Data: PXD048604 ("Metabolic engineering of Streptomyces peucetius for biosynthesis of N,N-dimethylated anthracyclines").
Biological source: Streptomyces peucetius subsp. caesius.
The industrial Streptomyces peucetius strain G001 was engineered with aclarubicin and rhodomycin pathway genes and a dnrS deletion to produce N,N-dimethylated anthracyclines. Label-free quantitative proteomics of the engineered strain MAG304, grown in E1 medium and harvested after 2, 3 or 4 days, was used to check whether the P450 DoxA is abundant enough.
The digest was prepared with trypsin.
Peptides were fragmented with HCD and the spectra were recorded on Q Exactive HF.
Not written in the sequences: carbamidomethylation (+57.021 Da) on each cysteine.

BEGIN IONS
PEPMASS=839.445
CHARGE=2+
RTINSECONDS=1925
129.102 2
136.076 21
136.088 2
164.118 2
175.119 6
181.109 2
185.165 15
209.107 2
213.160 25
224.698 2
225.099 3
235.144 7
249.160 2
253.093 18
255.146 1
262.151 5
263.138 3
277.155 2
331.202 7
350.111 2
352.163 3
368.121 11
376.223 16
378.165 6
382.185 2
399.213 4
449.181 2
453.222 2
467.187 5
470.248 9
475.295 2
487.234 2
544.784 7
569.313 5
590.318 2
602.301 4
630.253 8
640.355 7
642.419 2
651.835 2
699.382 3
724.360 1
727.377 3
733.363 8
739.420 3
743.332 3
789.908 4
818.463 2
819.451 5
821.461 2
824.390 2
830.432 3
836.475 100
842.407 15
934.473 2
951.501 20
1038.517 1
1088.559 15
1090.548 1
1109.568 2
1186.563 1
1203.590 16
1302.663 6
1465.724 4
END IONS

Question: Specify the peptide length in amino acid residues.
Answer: 15 residues long.

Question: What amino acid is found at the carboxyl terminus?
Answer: It is arginine (R).

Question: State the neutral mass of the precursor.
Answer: Computed: 1676.875 Da. Method: (m/z − 1.00728) × 2.

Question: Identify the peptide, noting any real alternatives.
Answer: VLYVDHDPVAVAHSR (confident)

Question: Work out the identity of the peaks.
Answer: 136.076 (imm. Y); 175.119 (y1); 185.165 (a2); 213.160 (b2); 225.099 (HS internal); 235.144 (YV-CO internal); 249.160 (LY-CO internal); 253.093 (DH internal); 262.151 (y2); 263.138 (YV internal); 277.155 (LY internal); 352.163 (VDH internal); 368.121 (DHD internal); 376.223 (b3); 378.165 (YVD internal); 382.185 (y3-NH3); 399.213 (y3); 453.222 (y4-NH3); 467.187 (VDHD internal); 470.248 (y4); 475.295 (b4); 544.784 (y10^2); 569.313 (y5); 590.318 (b5); 602.301 (y11^2); 640.355 (y6); 651.835 (y12^2); 699.382 (a6); 724.360 (y13-H2O^2); 727.377 (b6); 733.363 (y13^2); 739.420 (y7); 789.908 (y14^2); 818.463 (y8-H2O); 819.451 (y8-NH3); 824.390 (b7-H2O); 830.432 (precursor-H2O^2); 836.475 (y8); 842.407 (b7); 934.473 (y9-NH3); 951.501 (y9); 1038.517 (b9); 1088.559 (y10); 1109.568 (b10); 1186.563 (y11-NH3); 1203.590 (y11); 1302.663 (y12); 1465.724 (y13)